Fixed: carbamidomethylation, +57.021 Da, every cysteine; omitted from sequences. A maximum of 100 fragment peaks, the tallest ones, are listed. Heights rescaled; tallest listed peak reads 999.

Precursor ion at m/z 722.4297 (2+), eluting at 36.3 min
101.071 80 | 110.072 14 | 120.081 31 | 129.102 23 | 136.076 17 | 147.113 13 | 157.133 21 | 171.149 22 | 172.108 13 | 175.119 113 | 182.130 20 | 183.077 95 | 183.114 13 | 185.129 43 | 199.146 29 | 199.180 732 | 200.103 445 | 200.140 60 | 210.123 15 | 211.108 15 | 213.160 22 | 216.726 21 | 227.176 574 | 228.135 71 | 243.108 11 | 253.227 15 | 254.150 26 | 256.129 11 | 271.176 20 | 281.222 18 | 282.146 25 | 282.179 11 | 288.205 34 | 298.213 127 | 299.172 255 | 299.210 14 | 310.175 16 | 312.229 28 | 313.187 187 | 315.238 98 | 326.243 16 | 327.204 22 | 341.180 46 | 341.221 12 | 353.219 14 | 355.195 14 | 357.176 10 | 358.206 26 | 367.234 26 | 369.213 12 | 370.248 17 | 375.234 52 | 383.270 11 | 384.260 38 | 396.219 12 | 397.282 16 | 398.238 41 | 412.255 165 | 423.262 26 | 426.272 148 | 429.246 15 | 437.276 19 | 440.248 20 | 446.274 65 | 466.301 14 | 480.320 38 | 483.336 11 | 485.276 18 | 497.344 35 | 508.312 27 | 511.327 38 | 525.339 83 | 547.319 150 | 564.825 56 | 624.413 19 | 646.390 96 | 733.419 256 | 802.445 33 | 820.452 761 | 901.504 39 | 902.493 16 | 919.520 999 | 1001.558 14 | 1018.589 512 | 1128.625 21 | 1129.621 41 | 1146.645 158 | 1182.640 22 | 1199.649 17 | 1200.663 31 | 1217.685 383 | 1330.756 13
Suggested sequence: IIAQVVSSVTASLR (confidence 0.99)
Monoisotopic mass: 1442.8457 Da | Mass error: -0.6 ppm | Matched intensity: 87% | Species: Anncaliia algerae | Observed mass: 1442.845 Da | Order not fixed by the main ion series: none
Assigned peaks:
101.071	imm Q
157.133	internal IA-28
171.149	internal VV-28
172.108	internal AQ-28
175.119	y(1)
185.129	internal IA
199.146	internal VV
199.180	a(2)
200.103	internal AQ
200.140	internal QV-28
227.176	b(2)
228.135	internal QV
271.176	y(2)-17
288.205	y(2)
298.213	b(3)
299.172	internal AQV
313.187	internal IAQ
327.204	internal QVV
358.206	y(3)-17
375.234	y(3)
398.238	internal AQVV
412.255	internal IAQV
426.272	b(4)
429.246	y(4)-17
446.274	y(4)
497.344	a(5)
508.312	b(5)-17
525.339	b(5)
547.319	y(5)
564.825	y(11)-18^2
624.413	b(6)
646.390	y(6)
733.419	y(7)
802.445	y(8)-18
820.452	y(8)
901.504	y(9)-18
902.493	y(9)-17
919.520	y(9)
1001.558	y(10)-17
1018.589	y(10)
1129.621	y(11)-17
1146.645	y(11)
1200.663	y(12)-17
1217.685	y(12)
1330.756	y(13)

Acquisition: Organism(s): Anncaliia algerae. Sample details: material: purified polar tubes from germinated spores; extract: total extract: 2.5% SDS with 100 mM DTT. Enzyme used for proteolysis: trypsin. Acquisition details: instrument Q Exactive HF, fragmentation HCD.